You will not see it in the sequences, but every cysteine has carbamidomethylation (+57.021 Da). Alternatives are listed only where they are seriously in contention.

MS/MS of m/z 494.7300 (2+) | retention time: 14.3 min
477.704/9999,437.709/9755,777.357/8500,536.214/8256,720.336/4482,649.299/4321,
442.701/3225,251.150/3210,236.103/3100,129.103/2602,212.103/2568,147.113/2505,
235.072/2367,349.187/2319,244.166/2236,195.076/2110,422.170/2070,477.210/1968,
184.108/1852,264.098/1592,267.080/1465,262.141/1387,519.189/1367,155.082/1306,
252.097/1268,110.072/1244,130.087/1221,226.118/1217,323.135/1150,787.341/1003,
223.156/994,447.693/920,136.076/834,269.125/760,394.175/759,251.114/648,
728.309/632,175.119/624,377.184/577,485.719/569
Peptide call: NPGALNCDK (0.99)
PTMs: only the fixed ones
Formula: C39H65N13O15S
Monoisotopic mass: 987.4444 Da
Error: +1.1 ppm
Bond coverage: 8 of 8
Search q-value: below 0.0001
From protein: Sarcalumenin (SRL, Q86TD4)
Location: 451-459
Stretches of unproven order: none
Peak annotations: y8++ at 437.71, y7 at 777.36, y4 at 536.21, y6 at 720.34, y5 at 649.30, y1-H2O at 129.10, b2 at 212.10, y1 at 147.11, b2-NH3 at 195.08, y3 at 422.17, a2 at 184.11, y2 at 262.14, y4-NH3 at 519.19, internal PG at 155.08, b3-NH3 at 252.10, y1-NH3 at 130.09, internal PGA at 226.12, b4-NH3 at 323.14, b3 at 269.13, b3-H2O at 251.11

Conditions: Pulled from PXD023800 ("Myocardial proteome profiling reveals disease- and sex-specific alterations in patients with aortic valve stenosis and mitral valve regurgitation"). Taxon: Homo sapiens. Sample conditions: run type: pooled QC; method: Q Exactive HF-X, label-free data-dependent acquisition, unfractionated. Proteins were cut into peptides with trypsin. Fragmentation technique: HCD.